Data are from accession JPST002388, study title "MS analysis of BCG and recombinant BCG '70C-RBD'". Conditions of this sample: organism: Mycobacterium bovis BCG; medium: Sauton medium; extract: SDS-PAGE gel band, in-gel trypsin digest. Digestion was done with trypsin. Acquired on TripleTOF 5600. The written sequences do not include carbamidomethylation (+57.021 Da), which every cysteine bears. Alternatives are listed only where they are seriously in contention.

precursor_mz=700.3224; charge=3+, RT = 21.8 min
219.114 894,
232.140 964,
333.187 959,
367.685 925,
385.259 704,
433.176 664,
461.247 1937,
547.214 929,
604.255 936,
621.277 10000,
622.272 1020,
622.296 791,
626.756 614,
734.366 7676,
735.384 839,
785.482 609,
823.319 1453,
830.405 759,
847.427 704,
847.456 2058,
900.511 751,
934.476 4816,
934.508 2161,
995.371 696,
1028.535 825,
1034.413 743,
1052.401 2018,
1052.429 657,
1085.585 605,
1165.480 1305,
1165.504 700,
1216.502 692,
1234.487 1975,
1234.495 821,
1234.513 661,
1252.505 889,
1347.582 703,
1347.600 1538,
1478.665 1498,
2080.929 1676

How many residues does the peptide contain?
Residues: 19.

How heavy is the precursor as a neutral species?
Computed: 2097.945 Da. Method: (m/z − 1.00728) × 3.

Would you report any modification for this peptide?
Yes; oxidation on M1 and deamidation on N8.

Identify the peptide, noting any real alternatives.
M[Oxidation]VGENFEN[Deamidated]GGLSLICQTGR
Confidence in the match: probable

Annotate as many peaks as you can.
* 219.114 = a2
* 232.140 = y2
* 333.187 = y3
* 367.685 = y6 2+
* 433.176 = b4
* 461.247 = y4
* 547.214 = b5
* 604.255 = y5-NH3
* 621.277 = y5
* 622.272 = y5 iso1
* 734.366 = y6
* 823.319 = b7
* 830.405 = y7-NH3
* 847.456 = y7
* 934.476 = y8
* 995.371 = b9
* 1052.401 = b10
* 1165.480 = b11
* 1234.513 = b12-H2O
* 1252.505 = b12
* 1347.582 = b13-H2O
* 1478.665 = b14

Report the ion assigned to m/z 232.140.
The identity of the m/z 232.140 peak is y2: the last 2 residues (GR), charge 1+.

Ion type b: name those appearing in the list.
b4, b5, b7, b9, b10, b11, b12 and b14.

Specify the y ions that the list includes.
y2, y3, y4, y5, y6, y7 and y8.